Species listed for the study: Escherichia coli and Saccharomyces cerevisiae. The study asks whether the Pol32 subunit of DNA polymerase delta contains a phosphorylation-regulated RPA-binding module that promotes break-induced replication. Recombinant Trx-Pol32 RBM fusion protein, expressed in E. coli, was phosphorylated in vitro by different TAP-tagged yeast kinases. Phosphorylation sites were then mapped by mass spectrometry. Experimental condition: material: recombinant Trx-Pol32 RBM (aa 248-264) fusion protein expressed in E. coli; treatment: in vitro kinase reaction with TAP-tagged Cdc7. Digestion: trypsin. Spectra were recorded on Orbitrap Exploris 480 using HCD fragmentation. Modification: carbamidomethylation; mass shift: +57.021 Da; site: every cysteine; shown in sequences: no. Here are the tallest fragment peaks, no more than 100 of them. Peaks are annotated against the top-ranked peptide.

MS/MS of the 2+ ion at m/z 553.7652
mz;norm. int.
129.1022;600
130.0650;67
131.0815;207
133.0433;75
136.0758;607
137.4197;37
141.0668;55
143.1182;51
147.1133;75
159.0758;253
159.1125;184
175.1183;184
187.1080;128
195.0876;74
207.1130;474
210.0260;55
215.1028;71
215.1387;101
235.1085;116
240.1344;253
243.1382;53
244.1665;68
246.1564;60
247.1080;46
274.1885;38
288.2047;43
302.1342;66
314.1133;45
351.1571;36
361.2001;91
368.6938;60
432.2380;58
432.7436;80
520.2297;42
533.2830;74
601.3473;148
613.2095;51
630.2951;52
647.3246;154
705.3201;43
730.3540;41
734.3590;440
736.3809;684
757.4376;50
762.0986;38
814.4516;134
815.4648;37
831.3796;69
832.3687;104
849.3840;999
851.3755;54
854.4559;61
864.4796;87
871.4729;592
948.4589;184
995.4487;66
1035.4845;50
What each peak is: 131.08 [a2]; 141.07 [b2-18]; 159.08 [b2]; 175.12 [y1]; 240.13 [b3-18]; 246.16 [y2]; 302.13 [internal SVD]; 432.24 [y3]; 533.28 [y4]; 630.30 [y5-17]; 647.32 [y5]; 734.36 [y6]; 831.38 [y7-18]; 832.37 [y7-17]; 849.38 [y7]; 948.46 [y8]; 1035.48 [y9]
Assignment: ASVDSNTWAR [confident]
Modifications: none
Theoretical neutral mass: 1105.5152 Da
Error: +0.6 ppm
Intensity explained: 38%
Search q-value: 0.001
Protein: Fe(3+) dicitrate-binding periplasmic protein FecB (fecB, P15028)
Taxon: Escherichia coli
Order not shown by the fragments: none